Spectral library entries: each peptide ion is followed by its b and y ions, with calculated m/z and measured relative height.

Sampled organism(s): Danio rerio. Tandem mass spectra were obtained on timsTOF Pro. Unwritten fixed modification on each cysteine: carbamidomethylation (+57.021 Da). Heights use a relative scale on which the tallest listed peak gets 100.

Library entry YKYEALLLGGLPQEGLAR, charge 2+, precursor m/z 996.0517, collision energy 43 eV
mz:1407.8318 ab:13.0 (y14+)
mz:1223.7107 ab:20.0 (y12+)
mz:1221.6877 ab:47.8 (b11+)
mz:1110.6266 ab:55.7 (y11+)
mz:1108.6038 ab:7.8 (b10+)
mz:1051.5823 ab:8.7 (b9+)
mz:997.5425 ab:63.5 (y10+)
mz:994.5608 ab:54.8 (b8+)
mz:940.5211 ab:8.7 (y9+)
mz:883.4996 ab:25.2 (y8+)
mz:881.4767 ab:53.0 (b7+)
mz:770.4155 ab:100.0 (y7+)
mz:768.3926 ab:42.6 (b6+)
mz:673.3628 ab:58.3 (y6+)
mz:655.3086 ab:18.3 (b5+)
mz:584.2715 ab:44.3 (b4+)
mz:545.3042 ab:35.6 (y5+)
mz:455.2289 ab:60.9 (b3+)
mz:416.2616 ab:70.5 (y4+)
mz:359.2401 ab:33.0 (y3+)
mz:292.1656 ab:42.6 (b2+)
mz:246.1561 ab:31.3 (y2+)

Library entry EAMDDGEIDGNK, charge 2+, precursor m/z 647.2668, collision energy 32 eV
mz:1164.4838 ab:7.5 (y11+)
mz:1093.4467 ab:5.2 (y10+)
mz:976.3564 ab:16.7 (b9+)
mz:962.4061 ab:55.8 (y9+)
mz:847.3792 ab:17.2 (y8+)
mz:748.2454 ab:28.1 (b7+)
mz:732.3522 ab:29.9 (y7+)
mz:675.3308 ab:23.6 (y6+)
mz:619.2028 ab:7.5 (b6+)
mz:562.1813 ab:34.5 (b5+)
mz:546.2882 ab:100.0 (y5+)
mz:447.1544 ab:27.0 (b4+)
mz:433.2041 ab:82.8 (y4+)
mz:332.1275 ab:19.5 (b3+)
mz:318.1772 ab:44.3 (y3+)
mz:261.1557 ab:31.0 (y2+)
mz:201.0870 ab:25.9 (b2+)

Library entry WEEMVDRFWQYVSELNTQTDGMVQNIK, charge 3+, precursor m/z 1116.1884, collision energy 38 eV
mz:1677.8113 ab:29.1 (y15+)
mz:1487.1627 ab:36.7 (b24++)
mz:1423.1334 ab:27.9 (b23++)
mz:1407.6150 ab:15.2 (b10+)
mz:1373.5992 ab:11.4 (b22++)
mz:1348.6526 ab:11.4 (y12+)
mz:1279.5682 ab:39.2 (b20++)
mz:1279.1288 ab:55.7 (y21++)
mz:1234.6096 ab:25.3 (y11+)
mz:1222.0548 ab:55.7 (b19++)
mz:1171.5310 ab:62.0 (b18++)
mz:1133.5619 ab:11.4 (y10+)
mz:1127.5441 ab:59.5 (y19++)
mz:1107.5017 ab:62.0 (b17++)
mz:1093.4772 ab:12.7 (b8+)
mz:1056.9778 ab:34.2 (b16++)
mz:1034.5044 ab:35.4 (y18++)
mz:1005.5034 ab:44.3 (y9+)
mz:999.9564 ab:51.9 (b15++)
mz:943.4143 ab:60.7 (b14++)
mz:904.4557 ab:38.0 (y8+)
mz:888.9435 ab:29.1 (y16++)
mz:878.8931 ab:39.2 (b13++)
mz:839.4092 ab:59.5 (y15++)
mz:835.3770 ab:67.1 (b12++)
mz:795.8932 ab:83.5 (y14++)
mz:790.3076 ab:27.9 (b6+)
mz:789.4287 ab:58.3 (y7+)
mz:785.8428 ab:60.7 (b11++)
mz:732.4073 ab:12.7 (y6+)
mz:731.3719 ab:87.4 (y13++)
mz:704.3112 ab:45.6 (b10++)
mz:674.8299 ab:29.1 (y12++)
mz:617.8085 ab:46.8 (y11++)
mz:601.3668 ab:67.1 (y5+)
mz:576.2123 ab:12.7 (b4+)
mz:567.2846 ab:27.9 (y10++)
mz:502.2984 ab:62.0 (y4+)
mz:445.1718 ab:32.9 (b3+)
mz:374.2398 ab:100.0 (y3+)
mz:316.1292 ab:44.3 (b2+)
mz:260.1969 ab:36.7 (y2+)

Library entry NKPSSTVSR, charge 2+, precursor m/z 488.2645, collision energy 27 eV
mz:861.4789 ab:6.8 (y8+)
mz:733.3839 ab:100.0 (y7+)
mz:636.3311 ab:28.2 (y6+)
mz:549.2991 ab:9.3 (y5+)
mz:514.2620 ab:3.9 (b5+)
mz:462.2671 ab:15.4 (y4+)
mz:427.2299 ab:19.3 (b4+)
mz:361.2194 ab:12.1 (y3+)
mz:340.1979 ab:4.6 (b3+)
mz:262.1510 ab:14.3 (y2+)
mz:243.1452 ab:13.9 (b2+)

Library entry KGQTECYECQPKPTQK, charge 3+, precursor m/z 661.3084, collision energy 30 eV
mz:1284.4983 ab:18.8 (b10+)
mz:1156.4398 ab:44.6 (b9+)
mz:996.4091 ab:50.5 (b8+)
mz:986.5088 ab:9.9 (y8+)
mz:927.4115 ab:51.5 (y15++)
mz:918.4062 ab:43.6 (b15++)
mz:867.3665 ab:67.3 (b7+)
mz:854.3769 ab:45.6 (b14++)
mz:834.8715 ab:17.8 (y13++)
mz:826.4781 ab:37.6 (y7+)
mz:755.3267 ab:44.6 (b12++)
mz:719.8263 ab:52.5 (y11++)
mz:704.3032 ab:45.6 (b6+)
mz:698.4196 ab:85.2 (y6+)
mz:642.7528 ab:34.6 (b10++)
mz:639.8110 ab:32.7 (y10++)
mz:601.3668 ab:53.5 (y5+)
mz:578.7235 ab:41.6 (b9++)
mz:544.2726 ab:44.6 (b5+)
mz:498.7082 ab:17.8 (b8++)
mz:493.7580 ab:38.6 (y8++)
mz:473.2718 ab:100.0 (y4+)
mz:434.1869 ab:45.6 (b7++)
mz:415.2299 ab:19.8 (b4+)
mz:376.2191 ab:21.8 (y3+)
mz:349.7134 ab:53.5 (y6++)
mz:314.1823 ab:56.4 (b3+)
mz:275.1714 ab:49.5 (y2+)
mz:272.6399 ab:54.4 (b5++)

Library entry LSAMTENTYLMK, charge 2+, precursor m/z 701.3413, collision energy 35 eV
mz:1288.5912 ab:9.1 (y11+)
mz:1255.5697 ab:4.5 (b11+)
mz:1201.5592 ab:22.8 (y10+)
mz:1130.5221 ab:41.7 (y9+)
mz:1124.5293 ab:2.8 (b10+)
mz:1011.4452 ab:5.8 (b9+)
mz:999.4816 ab:100.0 (y8+)
mz:898.4339 ab:76.9 (y7+)
mz:848.3818 ab:6.1 (b8+)
mz:769.3913 ab:41.4 (y6+)
mz:747.3342 ab:2.6 (b7+)
mz:655.3484 ab:25.9 (y5+)
mz:633.2913 ab:6.9 (b6+)
mz:554.3007 ab:29.7 (y4+)
mz:504.2487 ab:7.0 (b5+)
mz:403.2010 ab:13.2 (b4+)
mz:391.2374 ab:32.9 (y3+)
mz:278.1533 ab:15.4 (y2+)
mz:272.1605 ab:23.5 (b3+)
mz:201.1234 ab:7.6 (b2+)

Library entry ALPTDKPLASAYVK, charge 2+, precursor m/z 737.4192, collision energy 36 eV
mz:1327.7256 ab:2.1 (b13+)
mz:1289.7100 ab:15.9 (y12+)
mz:1228.6572 ab:6.6 (b12+)
mz:1192.6572 ab:12.3 (y11+)
mz:1091.6095 ab:12.3 (y10+)
mz:1065.5939 ab:8.2 (b11+)
mz:994.5568 ab:4.3 (b10+)
mz:976.5826 ab:15.6 (y9+)
mz:907.5247 ab:2.7 (b9+)
mz:848.4876 ab:100.0 (y8+)
mz:836.4876 ab:3.9 (b8+)
mz:751.4349 ab:7.8 (y7+)
mz:723.4036 ab:8.5 (b7+)
mz:638.3508 ab:11.1 (y6+)
mz:626.3508 ab:3.9 (b6+)
mz:567.3137 ab:11.9 (y5+)
mz:498.2558 ab:7.8 (b5+)
mz:480.2816 ab:6.8 (y4+)
mz:409.2445 ab:13.1 (y3+)
mz:383.2289 ab:4.7 (b4+)
mz:282.1812 ab:10.0 (b3+)
mz:246.1812 ab:6.5 (y2+)

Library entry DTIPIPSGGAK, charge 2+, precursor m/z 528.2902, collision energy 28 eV
mz:940.5462 ab:6.9 (y10+)
mz:839.4985 ab:33.3 (y9+)
mz:726.4145 ab:93.8 (y8+)
mz:629.3617 ab:11.9 (y7+)
mz:540.3028 ab:9.6 (b5+)
mz:516.2776 ab:100.0 (y6+)
mz:427.2187 ab:13.5 (b4+)
mz:419.2249 ab:30.7 (y5+)
mz:332.1928 ab:20.5 (y4+)
mz:275.1714 ab:19.1 (y3+)
mz:217.0819 ab:13.9 (b2+)